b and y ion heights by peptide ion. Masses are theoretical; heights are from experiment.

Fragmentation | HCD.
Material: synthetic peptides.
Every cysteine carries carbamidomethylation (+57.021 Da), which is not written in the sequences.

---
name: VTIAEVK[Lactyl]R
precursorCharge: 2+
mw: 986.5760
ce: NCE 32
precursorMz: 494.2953
mz: [175.119, 201.123, 302.177, 314.207, 375.235, 385.245, 444.761, 474.303, 603.346, 674.383]
intensity: [48, 25, 1, 24, 57, 12, 1, 49, 83, 100]
ann: ["y1", "b2", "y4(2+)", "b3", "y2", "b4", "y7(2+)", "y3", "y4", "y5"]

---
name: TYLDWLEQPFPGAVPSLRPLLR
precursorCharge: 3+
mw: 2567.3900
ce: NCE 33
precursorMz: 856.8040
mz: [175.119, 265.118, 288.203, 378.202, 476.309, 493.229, 498.340, 525.843, 638.398, 679.309, 711.933, 760.459, 792.393, 824.488, 889.010, 921.435, 945.552, 951.610, 1038.591, 1050.678, 1096.105, 1152.647, 1178.737, 1275.790, 1422.858, 1519.911]
intensity: [15, 28, 1, 3, 5, 10, 8, 2, 35, 5, 7, 100, 5, 20, 50, 2, 36, 8, 21, 2, 18, 10, 1, 11, 2, 2]
ann: ["y1", "b2", "y2", "b3", "y8(2+)", "b4", "y4", "y9(2+)", "y12(2+)", "b5", "y13(2+)", "y14(2+)", "b6", "y15(2+)", "y16(2+)", "b7", "y17(2+)", "y8", "y18(2+)", "y9", "y19(2+)", "y20(2+)", "y11", "y12", "y13", "y14"]

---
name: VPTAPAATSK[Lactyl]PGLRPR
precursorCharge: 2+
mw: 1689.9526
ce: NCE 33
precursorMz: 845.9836
mz: [175.119, 197.128, 272.172, 298.176, 369.213, 537.303, 547.298, 661.881, 695.431, 697.399, 747.923, 796.449, 982.579, 996.536, 1083.627, 1154.664, 1225.701, 1322.754, 1393.791, 1419.795, 1494.839]
intensity: [19, 14, 34, 18, 30, 5, 4, 59, 24, 25, 15, 100, 8, 6, 12, 8, 12, 75, 8, 8, 14]
ann: ["y1", "b2", "y2", "b3", "b4", "b6", "b11(2+)", "y12(2+)", "y6", "y13(2+)", "y14(2+)", "y15(2+)", "y8", "b10", "y9", "y10", "y11", "y12", "y13", "b14", "y14"]

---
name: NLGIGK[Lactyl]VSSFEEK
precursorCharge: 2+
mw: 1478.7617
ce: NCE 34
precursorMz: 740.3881
mz: [147.113, 228.134, 276.155, 285.156, 328.192, 398.240, 405.198, 455.261, 513.261, 552.266, 639.298, 655.377, 726.330, 825.399, 928.510, 1025.515, 1082.536, 1195.620, 1252.642]
intensity: [10, 100, 12, 66, 2, 4, 6, 2, 3, 13, 18, 3, 56, 42, 3, 14, 94, 12, 54]
ann: ["y1", "b2", "y2", "b3", "b6(2+)", "b4", "y3", "b5", "y8(2+)", "y4", "y5", "b6", "y6", "y7", "b9", "y8", "y9", "y10", "y11"]

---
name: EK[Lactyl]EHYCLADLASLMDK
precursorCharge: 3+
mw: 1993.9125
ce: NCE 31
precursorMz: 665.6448
mz: [147.113, 253.636, 262.140, 330.166, 389.212, 393.180, 506.264, 593.296, 596.267, 664.333, 759.331, 768.863, 777.417, 892.444, 963.482, 1076.566]
intensity: [28, 3, 63, 10, 7, 57, 29, 62, 20, 100, 16, 3, 45, 78, 41, 10]
ann: ["y1", "y4(2+)", "y2", "b2", "y7(2+)", "y3", "y4", "y5", "b4", "y6", "b5", "y13(2+)", "y7", "y8", "y9", "y10"]

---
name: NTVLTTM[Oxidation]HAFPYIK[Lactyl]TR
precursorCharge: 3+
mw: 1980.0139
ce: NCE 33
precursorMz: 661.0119
mz: [175.119, 216.098, 276.167, 315.166, 425.245, 428.250, 476.283, 566.776, 589.367, 602.827, 630.346, 676.345, 726.869, 752.430, 777.381, 777.393, 833.935, 849.483, 883.469, 996.551, 1067.588, 1204.647, 1351.683]
intensity: [13, 25, 4, 12, 11, 13, 10, 1, 10, 12, 4, 3, 4, 10, 13, 13, 15, 100, 9, 51, 35, 19, 2]
ann: ["y1", "b2", "y2", "b3", "y6(2+)", "b4", "y3", "b10(2+)", "y4", "y9(2+)", "b6", "y10(2+)", "y11(2+)", "y5", "b7", "y12(2+)", "y13(2+)", "y6", "y14(2+)", "y7", "y8", "y9", "y10"]

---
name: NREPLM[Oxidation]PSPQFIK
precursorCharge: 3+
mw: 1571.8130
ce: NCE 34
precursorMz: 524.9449
mz: [147.113, 204.136, 249.127, 260.197, 268.166, 400.194, 407.265, 497.247, 610.331, 632.377, 719.409, 757.366, 816.461, 963.497]
intensity: [48, 8, 11, 8, 11, 28, 9, 14, 100, 40, 13, 17, 76, 6]
ann: ["y1", "y3(2+)", "b4(2+)", "y2", "y4(2+)", "b3", "y3", "b4", "b5", "y5", "y6", "b6", "y7", "y8"]

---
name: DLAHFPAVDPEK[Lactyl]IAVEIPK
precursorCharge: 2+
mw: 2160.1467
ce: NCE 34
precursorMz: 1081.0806
mz: [147.113, 229.118, 244.166, 300.155, 437.214, 584.283, 966.468]
intensity: [39, 23, 80, 66, 100, 57, 34]
ann: ["y1", "b2", "y2", "b3", "b4", "b5", "b9"]

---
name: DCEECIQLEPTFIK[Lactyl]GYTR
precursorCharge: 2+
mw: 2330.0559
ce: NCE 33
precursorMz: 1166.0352
mz: [175.119, 276.167, 439.230, 496.251, 696.367, 809.452, 956.520, 1057.568, 1154.620, 1283.663, 1396.747, 1524.806, 1637.890]
intensity: [14, 7, 3, 25, 19, 10, 7, 3, 100, 36, 23, 18, 5]
ann: ["y1", "y2", "y3", "y4", "y5", "y6", "y7", "y8", "y9", "y10", "y11", "y12", "y13"]